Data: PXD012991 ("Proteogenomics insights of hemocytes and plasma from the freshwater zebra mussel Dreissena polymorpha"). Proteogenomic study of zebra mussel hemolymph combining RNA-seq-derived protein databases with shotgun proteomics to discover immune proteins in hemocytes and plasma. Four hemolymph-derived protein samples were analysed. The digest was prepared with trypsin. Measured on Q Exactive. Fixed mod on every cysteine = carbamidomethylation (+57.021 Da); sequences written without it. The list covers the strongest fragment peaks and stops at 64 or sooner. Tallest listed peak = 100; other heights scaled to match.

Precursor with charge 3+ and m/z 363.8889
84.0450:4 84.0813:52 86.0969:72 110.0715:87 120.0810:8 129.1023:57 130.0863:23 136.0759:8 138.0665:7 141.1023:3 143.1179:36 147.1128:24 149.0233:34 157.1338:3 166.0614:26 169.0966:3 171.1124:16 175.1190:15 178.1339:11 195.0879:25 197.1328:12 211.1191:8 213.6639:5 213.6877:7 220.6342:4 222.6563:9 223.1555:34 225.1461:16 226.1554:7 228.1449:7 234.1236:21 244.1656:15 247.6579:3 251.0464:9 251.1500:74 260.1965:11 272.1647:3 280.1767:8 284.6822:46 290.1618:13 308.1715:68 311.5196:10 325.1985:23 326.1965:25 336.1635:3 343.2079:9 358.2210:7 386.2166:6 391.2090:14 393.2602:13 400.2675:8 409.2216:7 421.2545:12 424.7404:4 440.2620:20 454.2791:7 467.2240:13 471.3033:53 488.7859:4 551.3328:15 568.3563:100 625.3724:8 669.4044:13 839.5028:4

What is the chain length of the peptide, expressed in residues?
Peptide length = 10 residues.

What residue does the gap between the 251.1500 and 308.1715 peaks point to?
The match is glycine (G): gap 57.0215, residue mass 57.0215.

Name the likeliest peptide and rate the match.
LHGITPARPK (99%)

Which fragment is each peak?
147.1128 [y1], 244.1656 [y2], 400.2675 [y3], 471.3033 [y4], 568.3563 [y5], 284.6822 [y5^2], 669.4044 [y6], 839.5028 [y8], 488.7859 [y9^2], 251.1500 [b2], 308.1715 [b3], 421.2545 [b4], 129.1023 [y1-H2O], 130.0863 [y1-NH3], 226.1554 [y2-H2O], 454.2791 [y4-NH3], 551.3328 [y5-NH3], 326.1965 [y6-H2O^2], 290.1618 [b3-H2O], 223.1555 [a2], 280.1767 [a3], 393.2602 [a4], 141.1023 [internal-PA-CO], 143.1179 [internal-GI-CO], 169.0966 [internal-PA], 171.1124 [internal-GI], 195.0879 [internal-HG], 228.1449 [internal-AR], 325.1985 [internal-PAR], 409.2216 [internal-HGIT], 84.0813 [imm(K-NH3)], 86.0969 [imm(L/I)], 110.0715 [imm(H)]

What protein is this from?
Large ribosomal subunit protein eL34 (DPMN_035855, A0A9D4MCL9), residues 52 to 61.

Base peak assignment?
What appears at m/z 568.3563 is y5, namely the last 5 residues (PARPK), charge 1+.